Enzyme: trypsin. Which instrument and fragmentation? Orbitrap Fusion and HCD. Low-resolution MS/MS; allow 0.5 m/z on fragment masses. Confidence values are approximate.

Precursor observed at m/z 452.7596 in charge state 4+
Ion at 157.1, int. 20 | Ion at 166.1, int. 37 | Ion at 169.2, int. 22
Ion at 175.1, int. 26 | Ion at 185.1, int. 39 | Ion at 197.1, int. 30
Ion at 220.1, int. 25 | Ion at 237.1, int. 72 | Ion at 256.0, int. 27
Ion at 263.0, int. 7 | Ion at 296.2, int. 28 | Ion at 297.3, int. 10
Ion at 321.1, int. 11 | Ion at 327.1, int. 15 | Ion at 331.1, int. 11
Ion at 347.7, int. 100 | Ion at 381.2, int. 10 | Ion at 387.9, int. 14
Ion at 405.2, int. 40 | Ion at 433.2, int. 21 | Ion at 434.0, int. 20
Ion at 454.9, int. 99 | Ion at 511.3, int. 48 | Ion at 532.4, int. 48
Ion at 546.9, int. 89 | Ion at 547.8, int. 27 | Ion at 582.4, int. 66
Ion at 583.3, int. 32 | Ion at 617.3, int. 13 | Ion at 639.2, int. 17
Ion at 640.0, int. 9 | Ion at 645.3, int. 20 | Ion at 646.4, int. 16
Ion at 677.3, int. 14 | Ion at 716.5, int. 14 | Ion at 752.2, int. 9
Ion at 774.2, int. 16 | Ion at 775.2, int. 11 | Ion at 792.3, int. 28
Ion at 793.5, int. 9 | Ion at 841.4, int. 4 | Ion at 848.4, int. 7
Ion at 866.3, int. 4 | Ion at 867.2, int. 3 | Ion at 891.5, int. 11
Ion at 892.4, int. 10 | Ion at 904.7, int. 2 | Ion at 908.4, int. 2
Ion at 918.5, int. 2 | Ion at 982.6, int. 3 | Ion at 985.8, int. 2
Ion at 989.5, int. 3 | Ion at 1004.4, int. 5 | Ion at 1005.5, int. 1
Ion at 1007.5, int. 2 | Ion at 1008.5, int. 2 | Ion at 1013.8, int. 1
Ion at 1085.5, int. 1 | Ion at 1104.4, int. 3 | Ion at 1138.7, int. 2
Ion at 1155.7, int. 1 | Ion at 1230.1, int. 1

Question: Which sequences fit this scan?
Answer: VHPVVLAAIVDSFERR (confidence 0.99)

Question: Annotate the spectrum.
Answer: {"y5 2+": 347.7, "y7 2+": 454.9, "y9 2+": 546.9, "b2": 237.1, "y10 2+": 582.4, "b5": 532.4, "y8 2+": 511.3, "y6 2+": 405.2, "y2 2+": 166.1, "y6-NH3": 792.3, "y1": 175.1, "b4": 433.2, "b6": 645.3, "y11 2+": 639.2, "y5-NH3": 677.3, "b7": 716.5, "y7-NH3": 891.5, "y2": 331.1, "y6-NH3 13C": 793.5, "y8-NH3": 1004.4, "y7": 908.4, "y8-NH3 13C": 1005.5}